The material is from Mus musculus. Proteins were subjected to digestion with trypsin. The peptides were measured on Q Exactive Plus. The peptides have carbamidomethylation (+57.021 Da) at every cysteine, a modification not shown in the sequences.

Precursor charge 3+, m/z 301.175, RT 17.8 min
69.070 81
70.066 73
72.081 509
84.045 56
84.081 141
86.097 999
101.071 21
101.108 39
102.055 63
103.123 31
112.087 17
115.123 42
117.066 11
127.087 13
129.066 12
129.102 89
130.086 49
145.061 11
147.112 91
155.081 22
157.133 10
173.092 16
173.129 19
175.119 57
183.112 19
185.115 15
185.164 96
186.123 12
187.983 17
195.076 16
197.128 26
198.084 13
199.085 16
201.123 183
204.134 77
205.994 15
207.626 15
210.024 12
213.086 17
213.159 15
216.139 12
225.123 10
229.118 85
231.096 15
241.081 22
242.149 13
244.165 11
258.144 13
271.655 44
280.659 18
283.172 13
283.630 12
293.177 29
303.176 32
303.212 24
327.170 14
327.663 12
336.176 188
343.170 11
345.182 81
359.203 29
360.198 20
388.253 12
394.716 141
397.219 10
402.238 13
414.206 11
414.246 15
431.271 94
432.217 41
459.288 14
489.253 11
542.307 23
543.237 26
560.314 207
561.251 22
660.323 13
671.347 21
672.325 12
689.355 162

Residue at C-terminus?
That is lysine (K).

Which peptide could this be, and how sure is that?
IVEEQRK (very strong)

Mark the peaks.
mz,ion
147.11,y1 +K
303.21,y2 +R
431.27,y3 +Q
216.14,y3++
560.31,y4 +E
280.66,y4++
689.36,y5 +E
345.18,y5++
394.72,y6++ +V
213.16,b2 +IV
129.10,y1-H2O
130.09,y1-NH3
414.25,y3-NH3
207.63,y3-NH3++
542.31,y4-H2O
271.66,y4-H2O++
671.35,y5-H2O
672.33,y5-NH3
336.18,y5-H2O++
185.16,a2
201.12,int VE-CO
229.12,int VE
414.21,int EQR
72.08,immonium V
84.05,immonium E-H2O
84.08,immonium K-NH3
86.10,immonium L/I
101.07,immonium Q
101.11,immonium K
102.06,immonium E
112.09,immonium R-NH3

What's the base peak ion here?
Peak at m/z 86.097, assigned immonium L/I: the immonium ion of leucine or isoleucine.

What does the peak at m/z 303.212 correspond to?
The peak at m/z 303.212 is y2: the last 2 residues (RK), charge 1+.

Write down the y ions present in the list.
y1, y2, y3, y4, y5 and y6.

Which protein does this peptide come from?
Caspase recruitment domain-containing protein 11 (Card11, Q8CIS0), residues 1144 to 1150 (other genes whose proteins hold it: 1).